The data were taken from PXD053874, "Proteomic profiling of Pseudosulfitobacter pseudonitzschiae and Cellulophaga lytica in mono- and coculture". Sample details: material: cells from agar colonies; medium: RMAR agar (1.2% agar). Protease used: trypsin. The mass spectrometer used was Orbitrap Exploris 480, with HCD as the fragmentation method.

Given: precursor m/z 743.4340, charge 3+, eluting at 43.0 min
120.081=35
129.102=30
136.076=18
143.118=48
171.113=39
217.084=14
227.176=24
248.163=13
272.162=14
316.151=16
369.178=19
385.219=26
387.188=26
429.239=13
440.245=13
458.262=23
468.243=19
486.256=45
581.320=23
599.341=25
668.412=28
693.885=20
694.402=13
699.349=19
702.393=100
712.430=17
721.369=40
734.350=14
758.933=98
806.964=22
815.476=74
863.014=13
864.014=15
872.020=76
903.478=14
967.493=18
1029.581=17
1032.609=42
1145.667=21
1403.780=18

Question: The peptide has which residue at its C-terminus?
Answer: The residue is lysine (K).

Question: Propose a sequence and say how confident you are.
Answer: GLTDVILLGNSLGGHIGLLHTK, high, 99%

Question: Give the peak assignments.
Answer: 702.393 y14++, 758.933 y15++, 872.020 y17++, 815.476 y16++, 143.118 a2+, 486.256 b5+, 1032.609 y10+, 171.113 b2+, 129.102 y1-H2O+, 668.412 y6+, 385.219 y3+, 387.188 b4+, 599.341 b6+, 227.176 int(IL), 458.262 a5+, 806.964 y16-NH3++, 1145.667 y11+, 693.885 y14-NH3++, 369.178 b4-H2O+, 468.243 b5-H2O+, 1403.780 y14+, 712.430 b7+, 1029.581 y20++, 316.151 int(TDV), 217.084 int(TD), 272.162 b3+, 248.163 y2+, 863.014 y17-H2O++

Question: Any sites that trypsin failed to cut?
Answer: No site was missed.

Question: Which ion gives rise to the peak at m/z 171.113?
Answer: The identity of the m/z 171.113 peak is b2+: the first 2 residues (GL), charge 1+.